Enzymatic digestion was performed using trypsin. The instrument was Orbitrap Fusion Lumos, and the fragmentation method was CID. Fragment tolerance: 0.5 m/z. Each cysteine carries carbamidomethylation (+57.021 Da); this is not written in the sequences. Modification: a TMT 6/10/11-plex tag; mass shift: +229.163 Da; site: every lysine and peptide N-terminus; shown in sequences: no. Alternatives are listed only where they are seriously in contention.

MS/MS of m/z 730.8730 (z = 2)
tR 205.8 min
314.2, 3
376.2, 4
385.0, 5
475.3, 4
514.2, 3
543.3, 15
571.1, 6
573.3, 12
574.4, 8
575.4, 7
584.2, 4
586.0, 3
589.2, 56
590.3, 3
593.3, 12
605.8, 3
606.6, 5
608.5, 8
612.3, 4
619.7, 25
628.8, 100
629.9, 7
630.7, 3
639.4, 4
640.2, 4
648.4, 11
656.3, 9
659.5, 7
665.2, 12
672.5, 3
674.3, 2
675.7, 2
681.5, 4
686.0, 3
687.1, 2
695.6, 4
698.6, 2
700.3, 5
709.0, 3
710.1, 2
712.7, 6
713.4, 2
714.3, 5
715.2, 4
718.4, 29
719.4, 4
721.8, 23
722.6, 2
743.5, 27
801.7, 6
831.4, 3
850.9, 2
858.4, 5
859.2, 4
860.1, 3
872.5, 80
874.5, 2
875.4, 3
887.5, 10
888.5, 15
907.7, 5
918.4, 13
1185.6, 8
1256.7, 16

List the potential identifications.
EALSIEPTDAW
Estimated confidence: firm

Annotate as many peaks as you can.
543.3,b3
589.2,y5
590.3,y5 iso1
612.3,b4-18
700.3,y6-18
718.4,y6
719.4,y6 iso1
721.8,prec-18(2+)
743.5,b5
831.4,y7
872.5,b6
918.4,y8
1185.6,b9
1256.7,b10

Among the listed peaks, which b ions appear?
b3, b5, b6, b9 and b10.